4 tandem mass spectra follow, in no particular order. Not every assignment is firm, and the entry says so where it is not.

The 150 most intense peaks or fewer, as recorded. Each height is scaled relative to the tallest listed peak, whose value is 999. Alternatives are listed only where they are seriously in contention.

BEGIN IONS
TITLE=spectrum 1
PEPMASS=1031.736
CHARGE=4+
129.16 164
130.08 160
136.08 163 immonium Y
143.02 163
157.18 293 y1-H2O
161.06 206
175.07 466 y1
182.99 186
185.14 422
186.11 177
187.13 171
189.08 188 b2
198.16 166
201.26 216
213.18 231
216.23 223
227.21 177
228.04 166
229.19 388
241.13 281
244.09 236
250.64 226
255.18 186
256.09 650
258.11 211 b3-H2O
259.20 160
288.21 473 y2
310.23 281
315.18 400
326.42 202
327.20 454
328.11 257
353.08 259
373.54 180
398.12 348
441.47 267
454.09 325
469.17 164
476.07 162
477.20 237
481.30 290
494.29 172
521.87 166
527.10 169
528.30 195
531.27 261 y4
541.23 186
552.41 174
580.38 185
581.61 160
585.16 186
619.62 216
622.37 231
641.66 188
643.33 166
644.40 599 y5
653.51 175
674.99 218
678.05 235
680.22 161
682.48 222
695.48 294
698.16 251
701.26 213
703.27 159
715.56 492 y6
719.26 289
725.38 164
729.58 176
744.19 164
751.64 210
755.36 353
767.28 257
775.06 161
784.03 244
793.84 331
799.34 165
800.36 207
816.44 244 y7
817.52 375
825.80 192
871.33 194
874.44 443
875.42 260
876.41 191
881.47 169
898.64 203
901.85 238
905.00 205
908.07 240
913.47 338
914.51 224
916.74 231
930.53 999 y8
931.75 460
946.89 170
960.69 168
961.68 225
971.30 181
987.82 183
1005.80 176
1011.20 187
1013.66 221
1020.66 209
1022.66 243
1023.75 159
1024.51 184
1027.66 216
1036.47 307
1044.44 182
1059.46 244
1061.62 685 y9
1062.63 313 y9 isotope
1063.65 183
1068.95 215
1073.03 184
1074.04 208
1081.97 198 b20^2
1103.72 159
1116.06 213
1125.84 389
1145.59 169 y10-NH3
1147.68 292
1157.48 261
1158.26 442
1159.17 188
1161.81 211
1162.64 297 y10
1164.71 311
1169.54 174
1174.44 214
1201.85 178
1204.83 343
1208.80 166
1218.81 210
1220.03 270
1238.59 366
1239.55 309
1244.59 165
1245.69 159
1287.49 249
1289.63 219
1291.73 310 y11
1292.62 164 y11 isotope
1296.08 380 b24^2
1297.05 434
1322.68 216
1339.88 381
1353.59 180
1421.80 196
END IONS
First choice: STSSGQYTGFNDHKPLDPETIAQDIEETMNTALNELR selected as M+1 (prob. 80%); STSSGQYTGFN(+0.98)DHKPLDPETIAQDIEETMNTALNELR (prob. 10%)

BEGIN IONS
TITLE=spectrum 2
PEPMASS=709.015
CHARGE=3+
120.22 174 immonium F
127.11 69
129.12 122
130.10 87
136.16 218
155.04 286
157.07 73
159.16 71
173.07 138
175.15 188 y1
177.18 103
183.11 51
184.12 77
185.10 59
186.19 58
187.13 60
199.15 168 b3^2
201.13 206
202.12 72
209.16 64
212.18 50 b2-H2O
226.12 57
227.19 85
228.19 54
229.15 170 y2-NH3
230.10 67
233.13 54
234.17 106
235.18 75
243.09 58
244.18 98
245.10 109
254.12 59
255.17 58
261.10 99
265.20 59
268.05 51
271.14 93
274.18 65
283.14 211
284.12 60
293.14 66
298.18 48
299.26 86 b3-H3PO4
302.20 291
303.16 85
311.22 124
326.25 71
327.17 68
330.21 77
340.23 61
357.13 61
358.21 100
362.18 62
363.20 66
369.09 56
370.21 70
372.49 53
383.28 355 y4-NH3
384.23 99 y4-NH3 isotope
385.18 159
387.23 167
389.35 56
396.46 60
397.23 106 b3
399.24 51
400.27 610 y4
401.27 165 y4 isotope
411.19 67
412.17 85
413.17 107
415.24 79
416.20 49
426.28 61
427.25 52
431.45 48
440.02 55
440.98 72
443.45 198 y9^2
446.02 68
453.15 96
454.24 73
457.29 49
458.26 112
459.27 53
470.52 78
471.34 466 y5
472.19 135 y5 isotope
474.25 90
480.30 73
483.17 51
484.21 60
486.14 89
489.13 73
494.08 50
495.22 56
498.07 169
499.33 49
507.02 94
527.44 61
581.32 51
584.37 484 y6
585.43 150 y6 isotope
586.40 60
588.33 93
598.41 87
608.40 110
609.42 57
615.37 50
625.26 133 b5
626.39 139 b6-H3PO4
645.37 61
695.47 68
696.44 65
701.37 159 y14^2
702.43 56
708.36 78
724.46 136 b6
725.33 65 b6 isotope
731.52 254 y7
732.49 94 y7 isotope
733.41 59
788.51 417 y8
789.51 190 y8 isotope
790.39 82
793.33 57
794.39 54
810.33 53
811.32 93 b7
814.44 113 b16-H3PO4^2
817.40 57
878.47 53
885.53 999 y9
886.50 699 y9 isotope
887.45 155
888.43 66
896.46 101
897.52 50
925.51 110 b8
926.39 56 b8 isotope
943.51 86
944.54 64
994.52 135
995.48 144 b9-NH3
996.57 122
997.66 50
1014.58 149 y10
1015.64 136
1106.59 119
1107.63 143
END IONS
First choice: KTS(+79.97)LDVSNSVEPGFLAPGAR (prob. 65%); KT(+79.97)SLDVSNSVEPGFLAPGAR (prob. 30%)

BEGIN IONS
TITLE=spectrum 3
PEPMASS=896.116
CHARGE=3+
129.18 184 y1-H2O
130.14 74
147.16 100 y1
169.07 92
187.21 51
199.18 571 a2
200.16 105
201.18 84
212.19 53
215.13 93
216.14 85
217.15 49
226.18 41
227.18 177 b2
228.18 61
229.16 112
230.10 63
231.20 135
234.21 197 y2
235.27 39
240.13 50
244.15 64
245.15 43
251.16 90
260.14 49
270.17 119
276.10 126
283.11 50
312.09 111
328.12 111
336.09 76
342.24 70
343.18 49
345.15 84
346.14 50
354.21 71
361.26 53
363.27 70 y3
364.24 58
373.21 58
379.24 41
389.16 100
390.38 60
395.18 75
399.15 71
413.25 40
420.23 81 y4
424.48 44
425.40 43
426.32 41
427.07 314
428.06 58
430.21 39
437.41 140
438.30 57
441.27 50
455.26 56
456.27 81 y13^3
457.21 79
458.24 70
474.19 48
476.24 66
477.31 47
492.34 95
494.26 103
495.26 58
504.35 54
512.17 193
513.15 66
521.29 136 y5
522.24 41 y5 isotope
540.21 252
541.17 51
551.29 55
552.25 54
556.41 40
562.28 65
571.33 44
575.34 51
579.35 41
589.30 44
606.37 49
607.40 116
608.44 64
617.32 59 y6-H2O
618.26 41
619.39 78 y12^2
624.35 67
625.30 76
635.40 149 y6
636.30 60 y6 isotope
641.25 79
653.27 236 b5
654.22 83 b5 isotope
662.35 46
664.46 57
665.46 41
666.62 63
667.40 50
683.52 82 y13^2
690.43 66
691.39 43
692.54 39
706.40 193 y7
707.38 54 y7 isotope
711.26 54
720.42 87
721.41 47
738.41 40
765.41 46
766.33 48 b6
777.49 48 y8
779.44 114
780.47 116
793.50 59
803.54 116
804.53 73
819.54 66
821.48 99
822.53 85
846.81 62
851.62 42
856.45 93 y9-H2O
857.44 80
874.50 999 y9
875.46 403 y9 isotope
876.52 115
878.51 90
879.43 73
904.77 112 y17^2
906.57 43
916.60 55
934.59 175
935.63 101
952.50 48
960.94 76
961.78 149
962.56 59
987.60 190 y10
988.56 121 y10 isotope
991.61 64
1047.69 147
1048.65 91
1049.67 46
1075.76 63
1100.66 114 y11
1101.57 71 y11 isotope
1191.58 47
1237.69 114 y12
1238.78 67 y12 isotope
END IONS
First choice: LIC(+47.98)C(+57.02)DILDVLDKHLIPAANTGESK (prob. 85%)
Theoretical neutral mass: 2685.3354 Da | Bonds covered: 17 of 23

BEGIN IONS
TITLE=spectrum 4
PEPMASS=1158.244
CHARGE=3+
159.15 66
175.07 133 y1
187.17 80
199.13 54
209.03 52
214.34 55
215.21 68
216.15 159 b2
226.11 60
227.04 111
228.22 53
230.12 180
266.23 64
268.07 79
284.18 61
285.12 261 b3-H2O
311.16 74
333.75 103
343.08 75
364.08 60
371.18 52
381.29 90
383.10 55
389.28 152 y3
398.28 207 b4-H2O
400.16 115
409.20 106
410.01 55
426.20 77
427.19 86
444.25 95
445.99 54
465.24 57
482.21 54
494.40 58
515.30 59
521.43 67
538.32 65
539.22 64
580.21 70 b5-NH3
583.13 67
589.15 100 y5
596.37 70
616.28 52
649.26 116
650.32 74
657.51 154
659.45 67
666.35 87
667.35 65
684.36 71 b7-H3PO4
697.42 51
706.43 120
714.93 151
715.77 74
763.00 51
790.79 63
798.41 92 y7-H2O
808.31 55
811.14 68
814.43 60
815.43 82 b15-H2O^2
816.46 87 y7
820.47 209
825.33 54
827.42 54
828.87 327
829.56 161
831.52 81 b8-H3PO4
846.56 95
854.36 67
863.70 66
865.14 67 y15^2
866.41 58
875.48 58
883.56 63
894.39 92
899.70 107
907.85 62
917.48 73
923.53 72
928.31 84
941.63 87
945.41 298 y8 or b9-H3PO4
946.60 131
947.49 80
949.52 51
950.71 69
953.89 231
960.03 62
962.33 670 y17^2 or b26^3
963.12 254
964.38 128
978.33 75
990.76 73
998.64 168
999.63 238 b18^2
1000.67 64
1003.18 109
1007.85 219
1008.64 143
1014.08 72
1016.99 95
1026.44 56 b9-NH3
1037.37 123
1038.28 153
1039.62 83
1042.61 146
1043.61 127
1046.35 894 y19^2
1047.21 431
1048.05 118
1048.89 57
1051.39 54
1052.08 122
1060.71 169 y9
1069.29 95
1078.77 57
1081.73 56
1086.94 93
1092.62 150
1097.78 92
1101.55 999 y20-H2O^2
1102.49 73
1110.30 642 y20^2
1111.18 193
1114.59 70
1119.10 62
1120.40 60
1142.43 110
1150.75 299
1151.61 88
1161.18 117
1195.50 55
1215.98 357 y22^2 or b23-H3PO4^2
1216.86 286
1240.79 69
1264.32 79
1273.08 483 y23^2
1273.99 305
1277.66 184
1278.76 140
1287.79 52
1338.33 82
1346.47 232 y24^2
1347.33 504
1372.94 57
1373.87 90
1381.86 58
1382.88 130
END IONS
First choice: SQSLT(+79.97)NAFNLPEPAPPRPSLSQDEVKAETIR (prob. 40%); SQS(+79.97)LTNAFNLPEPAPPRPSLSQDEVKAETIR (prob. 40%); S(+79.97)QSLTNAFNLPEPAPPRPSLSQDEVKAETIR (prob. 15%)

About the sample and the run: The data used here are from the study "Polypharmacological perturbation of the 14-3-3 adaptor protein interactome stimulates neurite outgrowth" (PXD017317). Species: Rattus norvegicus. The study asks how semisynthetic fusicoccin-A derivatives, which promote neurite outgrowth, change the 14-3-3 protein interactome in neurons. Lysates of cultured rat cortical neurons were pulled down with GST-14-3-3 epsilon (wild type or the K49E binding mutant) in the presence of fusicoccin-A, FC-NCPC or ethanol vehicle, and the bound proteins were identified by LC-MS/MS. Digestion protease: trypsin. The mass spectrometer was Orbitrap Fusion. The fragment scans are low resolution (about ±0.5 m/z).